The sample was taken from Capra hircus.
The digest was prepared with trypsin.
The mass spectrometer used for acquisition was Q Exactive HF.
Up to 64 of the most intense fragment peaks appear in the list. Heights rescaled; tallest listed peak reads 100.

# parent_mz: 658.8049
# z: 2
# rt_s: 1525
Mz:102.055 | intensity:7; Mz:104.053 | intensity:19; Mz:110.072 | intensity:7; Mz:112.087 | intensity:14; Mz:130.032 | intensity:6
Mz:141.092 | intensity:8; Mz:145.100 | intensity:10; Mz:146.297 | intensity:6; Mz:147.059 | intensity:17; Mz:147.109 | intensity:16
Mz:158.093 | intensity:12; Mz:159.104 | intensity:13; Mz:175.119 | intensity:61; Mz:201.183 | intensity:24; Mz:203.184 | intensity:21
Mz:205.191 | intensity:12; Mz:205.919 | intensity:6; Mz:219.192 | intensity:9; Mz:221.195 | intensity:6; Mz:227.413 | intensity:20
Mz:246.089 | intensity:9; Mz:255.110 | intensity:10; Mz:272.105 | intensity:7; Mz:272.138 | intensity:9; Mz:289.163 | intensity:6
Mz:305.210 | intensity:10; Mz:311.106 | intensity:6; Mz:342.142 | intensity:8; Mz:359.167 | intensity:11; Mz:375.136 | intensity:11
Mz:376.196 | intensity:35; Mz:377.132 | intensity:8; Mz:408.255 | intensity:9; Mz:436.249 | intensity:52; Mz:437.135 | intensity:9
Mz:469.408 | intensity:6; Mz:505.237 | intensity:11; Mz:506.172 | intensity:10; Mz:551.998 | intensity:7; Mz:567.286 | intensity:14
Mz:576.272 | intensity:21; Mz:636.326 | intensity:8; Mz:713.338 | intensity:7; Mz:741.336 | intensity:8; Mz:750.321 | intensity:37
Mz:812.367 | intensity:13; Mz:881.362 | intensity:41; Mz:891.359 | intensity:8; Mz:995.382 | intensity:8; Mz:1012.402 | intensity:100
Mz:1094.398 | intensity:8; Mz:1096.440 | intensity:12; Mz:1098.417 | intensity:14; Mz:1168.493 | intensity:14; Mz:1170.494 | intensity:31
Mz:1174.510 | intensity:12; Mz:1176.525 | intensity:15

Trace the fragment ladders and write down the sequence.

Since the precursor at m/z 658.8049 has charge 2+, its neutral mass is 1315.595 Da.

Starting from water plus a proton (19.018), the y series reads from the C-terminus:
y1 175.119: +156.101 = R
y2 289.163: +114.044 = N
y3 376.196: +87.033 = S
y4 505.237: +129.041 = E
y5 576.272: +71.035 = A
y? 750.321: +174.049 = maybe S + S
y? 881.362: +131.041 = M
Beyond the last y ion, up to the whole peptide (MH+): 435.24 = M with the terminal +304.21

The b-ion series, read from the N-terminus, with a start of 1.007 (one proton):
b1 436.249: +435.242 = M with the terminal +304.21
b2 567.286: +131.037 = M
b? 741.336: +174.050 = maybe S + S
b? 812.367: +71.031 = A

So far the sequence reads [iTRAQ8plex]-MM<174.050>AESNR, with masses in place of the unread parts.

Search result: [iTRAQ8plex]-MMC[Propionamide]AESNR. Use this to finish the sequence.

- C[Propionamide]: calculated 174.046, observed 174.050
Calculated mass 1315.599 Da; observed 1315.595 Da.

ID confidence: 0.90
Annotated peaks:
175.119  y1 +R
289.163  y2 +N
376.196  y3 +S
505.237  y4 +E
576.272  y5 +A
750.321  y6 +C[Propionamide]
881.362  y7 +M
436.249  b1 +[iTRAQ8plex]-M
567.286  b2 +M
741.336  b3 +C[Propionamide]
812.367  b4 +A
158.093  y1-NH3
272.138  y2-NH3
359.167  y3-NH3
408.255  a1
713.338  a3
246.089  internal C[Propionamide]A
375.136  internal C[Propionamide]AE
377.132  internal MC[Propionamide]A
506.172  internal MC[Propionamide]AE
102.055  imm(E)
104.053  imm(M)
112.087  imm(R-NH3)
305.210  intact tag